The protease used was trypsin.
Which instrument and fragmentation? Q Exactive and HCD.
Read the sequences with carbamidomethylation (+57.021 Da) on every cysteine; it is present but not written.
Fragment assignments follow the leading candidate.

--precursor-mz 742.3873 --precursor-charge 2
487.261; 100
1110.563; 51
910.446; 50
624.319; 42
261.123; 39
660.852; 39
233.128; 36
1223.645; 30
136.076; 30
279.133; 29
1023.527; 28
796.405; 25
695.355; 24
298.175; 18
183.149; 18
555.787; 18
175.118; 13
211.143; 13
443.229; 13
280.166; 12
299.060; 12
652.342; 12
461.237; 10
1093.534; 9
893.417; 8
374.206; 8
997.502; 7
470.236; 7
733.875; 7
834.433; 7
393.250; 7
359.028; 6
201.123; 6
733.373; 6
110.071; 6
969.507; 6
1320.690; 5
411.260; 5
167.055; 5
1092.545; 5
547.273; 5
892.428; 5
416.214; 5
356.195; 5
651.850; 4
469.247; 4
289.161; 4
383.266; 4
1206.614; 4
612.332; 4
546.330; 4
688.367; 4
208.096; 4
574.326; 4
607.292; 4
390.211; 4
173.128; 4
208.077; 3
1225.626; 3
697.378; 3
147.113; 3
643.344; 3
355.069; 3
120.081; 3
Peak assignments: y1+ +R at 175.118, y2+ +N at 289.161, y3+ +T at 390.211, y4+ +P at 487.261, y5+ +H at 624.319, y6+ +A at 695.355, y7+ +T at 796.405, y8+ +N at 910.446, y9+ +L at 1023.527, y10+ +S at 1110.563, y10++ at 555.787, y11+ +L at 1223.645, y11++ at 612.332, y12+ +P at 1320.690, y12++ at 660.852, b2+ +YP at 261.123, b3+ +L at 374.206, b4+ +S at 461.237, b5+ +L at 574.326, b6+ +N at 688.367, b9+ +TAH at 997.502, y4-H2O+ at 469.247, y4-NH3+ at 470.236, y5-NH3+ at 607.292, y8-H2O+ at 892.428, y8-NH3+ at 893.417, y10-H2O+ at 1092.545, y10-NH3+ at 1093.534, y10-NH3++ at 547.273, y11-NH3+ at 1206.614, y12-H2O++ at 651.850, y12-NH3++ at 652.342, b3-H2O+ at 356.195, b4-H2O+ at 443.229, a2+ at 233.128, a5+ at 546.330, a9+ at 969.507, p-H2O++ at 733.373, p-NH3++ at 733.875, LS-CO internal at 173.128, PL-CO internal at 183.149, LS internal at 201.123, PL internal at 211.143, PLS-H2O internal at 280.166, PLS internal at 298.175, PLSL internal at 411.260, SLNT internal at 416.214, imm(H) at 110.071, imm(Y) at 136.076
Putative IDs:
  YPLSLNTAHPTNR: 99%
Formula: C65H102N20O20
Theoretical neutral mass: 1482.7579 Da
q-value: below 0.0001
Order taken from the database: none